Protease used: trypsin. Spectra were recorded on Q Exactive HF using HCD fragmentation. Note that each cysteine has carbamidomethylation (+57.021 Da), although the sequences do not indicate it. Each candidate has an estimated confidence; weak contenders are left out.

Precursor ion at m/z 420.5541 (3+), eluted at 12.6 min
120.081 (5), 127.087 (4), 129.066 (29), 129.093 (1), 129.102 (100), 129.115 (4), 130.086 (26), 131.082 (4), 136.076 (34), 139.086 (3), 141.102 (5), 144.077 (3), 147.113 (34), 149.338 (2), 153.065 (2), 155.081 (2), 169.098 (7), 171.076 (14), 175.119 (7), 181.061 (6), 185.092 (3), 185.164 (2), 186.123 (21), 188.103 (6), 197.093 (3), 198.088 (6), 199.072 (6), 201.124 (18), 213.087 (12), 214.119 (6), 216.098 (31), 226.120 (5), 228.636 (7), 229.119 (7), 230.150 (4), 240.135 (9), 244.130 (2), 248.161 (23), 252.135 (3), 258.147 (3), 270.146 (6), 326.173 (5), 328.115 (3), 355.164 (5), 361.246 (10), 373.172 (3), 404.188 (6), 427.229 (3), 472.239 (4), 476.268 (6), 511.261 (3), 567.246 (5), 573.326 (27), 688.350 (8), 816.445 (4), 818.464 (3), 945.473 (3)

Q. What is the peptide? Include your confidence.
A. TNVEKDPDITK - 0.99

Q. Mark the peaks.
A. 147.113 is y1, 248.161 is y2, 361.246 is y3, 476.268 is y4, 573.326 is y5, 688.350 is y6, 816.445 is y7, 945.473 is y8, 216.098 is b2, 129.102 is y1-18, 130.086 is y1-17, 230.150 is y2-18, 198.088 is b2-18, 199.072 is b2-17, 188.103 is a2, 326.173 is internal-PDI, 328.115 is internal-DPD, 355.164 is internal-EKD-18, 373.172 is internal-EKD, 472.239 is internal-VEKD

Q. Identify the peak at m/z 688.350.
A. m/z 688.350 is due to y6, that is, the last 6 residues (DPDITK), charge 1+.

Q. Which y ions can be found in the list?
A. y1, y2, y3, y4, y5, y6, y7 and y8.